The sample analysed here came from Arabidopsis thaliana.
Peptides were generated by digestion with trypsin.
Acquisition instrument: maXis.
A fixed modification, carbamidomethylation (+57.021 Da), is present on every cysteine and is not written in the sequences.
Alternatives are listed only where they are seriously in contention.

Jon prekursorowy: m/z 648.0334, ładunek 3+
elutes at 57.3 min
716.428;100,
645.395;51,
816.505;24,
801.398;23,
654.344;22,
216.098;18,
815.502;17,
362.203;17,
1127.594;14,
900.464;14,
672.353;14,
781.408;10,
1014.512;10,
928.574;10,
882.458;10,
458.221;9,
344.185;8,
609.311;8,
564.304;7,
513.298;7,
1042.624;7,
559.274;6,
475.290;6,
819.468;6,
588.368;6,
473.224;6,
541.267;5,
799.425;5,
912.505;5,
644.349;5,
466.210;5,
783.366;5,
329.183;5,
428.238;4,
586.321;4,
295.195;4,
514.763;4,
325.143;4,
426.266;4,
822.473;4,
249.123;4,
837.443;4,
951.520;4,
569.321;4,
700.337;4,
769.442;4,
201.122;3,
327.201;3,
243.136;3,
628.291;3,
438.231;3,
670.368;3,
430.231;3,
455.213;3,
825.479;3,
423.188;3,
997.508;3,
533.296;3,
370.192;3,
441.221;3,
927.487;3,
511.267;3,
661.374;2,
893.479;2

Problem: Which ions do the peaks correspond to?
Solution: [(201.122, "int. IS"), (216.098, "b(2)"), (243.136, "int. IE"), (327.201, "int. VNL"), (329.183, "b(3)"), (362.203, "y(4)"), (430.231, "a(4)"), (458.221, "b(4)"), (473.224, "int. ETLE"), (475.290, "y(5)"), (513.298, "y(11)-NH3(2+)"), (541.267, "b(5)-H2O"), (559.274, "b(5)"), (588.368, "y(6)"), (645.395, "y(7)"), (654.344, "b(6)-H2O"), (672.353, "b(6)"), (716.428, "y(8)"), (801.398, "b(7)"), (815.502, "y(9)"), (882.458, "b(8)-H2O"), (900.464, "b(8)"), (928.574, "y(10)"), (1014.512, "b(9)"), (1042.624, "y(11)"), (1127.594, "b(10)")]

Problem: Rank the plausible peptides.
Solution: {"SQIETLEVNLVAGLISAGK": 0.99}

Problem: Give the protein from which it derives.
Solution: Signal recognition particle subunit SRP72 (At1g67680, Q9FXD4), residues 154 to 172; it is shared, with other genes numbering 3.